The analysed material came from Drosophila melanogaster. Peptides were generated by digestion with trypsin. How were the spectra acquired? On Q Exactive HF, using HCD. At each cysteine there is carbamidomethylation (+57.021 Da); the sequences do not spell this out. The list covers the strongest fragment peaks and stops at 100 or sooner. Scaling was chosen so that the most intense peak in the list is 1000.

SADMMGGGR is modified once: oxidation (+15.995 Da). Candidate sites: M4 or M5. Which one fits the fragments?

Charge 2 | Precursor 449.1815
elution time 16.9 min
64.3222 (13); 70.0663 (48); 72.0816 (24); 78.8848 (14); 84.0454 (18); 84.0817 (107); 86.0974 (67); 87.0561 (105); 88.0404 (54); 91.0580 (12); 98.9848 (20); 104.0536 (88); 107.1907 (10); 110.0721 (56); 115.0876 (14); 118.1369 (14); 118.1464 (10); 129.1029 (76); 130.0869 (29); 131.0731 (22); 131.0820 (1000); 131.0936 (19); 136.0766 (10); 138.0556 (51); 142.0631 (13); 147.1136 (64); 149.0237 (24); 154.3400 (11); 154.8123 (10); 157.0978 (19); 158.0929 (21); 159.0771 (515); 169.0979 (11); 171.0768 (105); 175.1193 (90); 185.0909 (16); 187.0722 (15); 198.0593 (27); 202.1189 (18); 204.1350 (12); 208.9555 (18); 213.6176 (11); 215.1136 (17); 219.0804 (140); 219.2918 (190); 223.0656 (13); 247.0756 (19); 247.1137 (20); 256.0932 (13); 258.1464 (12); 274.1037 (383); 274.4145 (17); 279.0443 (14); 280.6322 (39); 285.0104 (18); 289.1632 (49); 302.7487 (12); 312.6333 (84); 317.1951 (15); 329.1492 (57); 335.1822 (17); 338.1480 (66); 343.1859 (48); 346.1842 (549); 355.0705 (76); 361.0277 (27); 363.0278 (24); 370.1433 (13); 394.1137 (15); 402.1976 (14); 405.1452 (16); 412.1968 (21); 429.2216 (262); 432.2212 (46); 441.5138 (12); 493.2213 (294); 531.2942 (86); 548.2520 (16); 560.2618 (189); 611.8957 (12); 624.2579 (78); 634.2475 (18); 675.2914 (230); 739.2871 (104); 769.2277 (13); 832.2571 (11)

The ions y5++ at 247.1137, b4 at 405.1452 and y5 at 493.2213 fit M5 and not M4. Assigned site M5: SADMM(+15.99)GGGR.

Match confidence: 99%
Annotated peaks: 88.0404 immonium D, 104.0536 immonium M, 131.0820 a2, 158.0929 y1-NH3, 159.0771 b2, 175.1193 y1, 187.0722 internal AD, 215.1136 y2-NH3, 219.0804 internal DM-CO, 247.0756 internal DM, 247.1137 y5++, 256.0932 b3-H2O, 274.1037 b3, 280.6322 y6-CH4SO++, 289.1632 y3, 312.6333 y6++, 338.1480 y7-CH4SO++, 346.1842 y4, 370.1433 y7++, 394.1137 internal DMM(+15.99), 405.1452 b4, 429.2216 y5-CH4SO, 493.2213 y5, 560.2618 y6-CH4SO, 624.2579 y6, 675.2914 y7-CH4SO, 739.2871 y7